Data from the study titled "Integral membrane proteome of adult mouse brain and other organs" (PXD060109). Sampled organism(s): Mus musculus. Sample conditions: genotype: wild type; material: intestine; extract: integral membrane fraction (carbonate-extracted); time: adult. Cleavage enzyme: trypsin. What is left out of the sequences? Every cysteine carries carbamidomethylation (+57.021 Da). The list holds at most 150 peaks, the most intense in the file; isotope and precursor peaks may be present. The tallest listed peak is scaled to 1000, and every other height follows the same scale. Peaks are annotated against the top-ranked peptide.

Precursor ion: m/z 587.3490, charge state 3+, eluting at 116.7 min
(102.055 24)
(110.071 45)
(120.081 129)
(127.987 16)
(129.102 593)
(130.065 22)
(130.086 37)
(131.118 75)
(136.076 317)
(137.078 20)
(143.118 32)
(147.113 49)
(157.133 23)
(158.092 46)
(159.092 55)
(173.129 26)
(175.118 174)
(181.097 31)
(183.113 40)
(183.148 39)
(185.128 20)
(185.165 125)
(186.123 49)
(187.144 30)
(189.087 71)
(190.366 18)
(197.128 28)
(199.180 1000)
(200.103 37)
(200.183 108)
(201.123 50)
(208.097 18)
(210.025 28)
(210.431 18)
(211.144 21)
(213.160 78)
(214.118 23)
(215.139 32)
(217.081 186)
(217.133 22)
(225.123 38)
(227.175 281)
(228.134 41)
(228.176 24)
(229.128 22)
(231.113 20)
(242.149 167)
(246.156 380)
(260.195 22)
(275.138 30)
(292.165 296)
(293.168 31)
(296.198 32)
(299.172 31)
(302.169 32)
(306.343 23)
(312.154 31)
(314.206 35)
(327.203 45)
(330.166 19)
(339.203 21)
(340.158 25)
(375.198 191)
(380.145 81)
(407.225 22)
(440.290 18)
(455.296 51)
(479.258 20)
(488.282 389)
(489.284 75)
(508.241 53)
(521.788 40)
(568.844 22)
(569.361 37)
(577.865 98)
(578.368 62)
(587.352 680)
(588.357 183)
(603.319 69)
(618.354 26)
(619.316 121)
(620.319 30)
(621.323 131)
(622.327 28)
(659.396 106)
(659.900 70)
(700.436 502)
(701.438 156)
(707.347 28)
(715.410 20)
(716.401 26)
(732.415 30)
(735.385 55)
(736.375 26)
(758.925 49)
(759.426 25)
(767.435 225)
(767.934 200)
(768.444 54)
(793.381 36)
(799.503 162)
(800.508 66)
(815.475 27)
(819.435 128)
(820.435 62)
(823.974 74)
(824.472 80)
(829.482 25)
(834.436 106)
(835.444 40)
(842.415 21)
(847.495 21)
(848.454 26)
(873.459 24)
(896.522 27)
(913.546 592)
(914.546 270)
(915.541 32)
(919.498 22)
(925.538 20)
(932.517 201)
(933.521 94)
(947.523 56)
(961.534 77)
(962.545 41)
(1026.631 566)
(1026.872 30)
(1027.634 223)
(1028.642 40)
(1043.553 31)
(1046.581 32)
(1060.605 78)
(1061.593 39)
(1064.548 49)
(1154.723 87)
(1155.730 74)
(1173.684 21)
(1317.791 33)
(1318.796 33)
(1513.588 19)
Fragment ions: 175.118 = y1 +R; 246.156 = y2 +A; 375.198 = y3 +E; 488.282 = y4 +L; 700.436 = y6 +LV; 799.503 = y7 +V; 913.546 = y8 +N; 1026.631 = y9 +I; 1154.723 = y10 +K; 577.865 = y10(2+); 1317.791 = y11 +Y; 659.396 = y11(2+); 767.435 = y13(2+) +SE; 823.974 = y14(2+) +L; 227.175 = b2 +LL; 314.206 = b3 +S; 847.495 = b7; 961.534 = b8 +N; 1060.605 = b9 +V; 1173.684 = b10 +L; 158.092 = y1-17; 229.128 = y2-17; 896.522 = y8-17; 715.410 = y12-17(2+); 758.925 = y13-17(2+); 296.198 = b3-18; 716.401 = b6-18; 829.482 = b7-18; 199.180 = a2; 587.352 = p(3+); 173.129 = int. LS-28; 183.113 = int. LS-18; 185.165 = int. VL-28; 186.123 = int. NV-28; 189.087 = int. SE-28; 201.123 = int. LS; 213.160 = int. VL; 214.118 = int. NV; 217.081 = int. SE; 228.134 = int. IN; 292.165 = int. YK; 312.154 = int. LSE-18; 327.203 = int. INV; 330.166 = int. LSE; 380.145 = int. SEY; 455.296 = int. KINV; 508.241 = int. SEYK; 102.055 = E immonium; 136.076 = Y immonium; 137.078 = Y immonium+i; 200.183 = a2+i; 228.176 = b2+i; 293.168 = int. YK+i; 489.284 = y4+i; 578.368 = y10(2+)+i; 659.900 = y11(2+)+i; 701.438 = y6+i; 759.426 = y13-17(2+)+i; 767.934 = y13(2+)+i; 800.508 = y7+i; 824.472 = y14(2+)+i; 914.546 = y8+i; 915.541 = y8+2i; 962.545 = b8+i; 1027.634 = y9+i; 1028.642 = y9+2i; 1155.730 = y10+i; 1318.796 = y11+i
Best candidate: LLSEYKINVLVLEAR (very high, 99%)
Mods: none
Monoisotopic mass: 1759.0244 Da
Bonds covered: 14 of 14
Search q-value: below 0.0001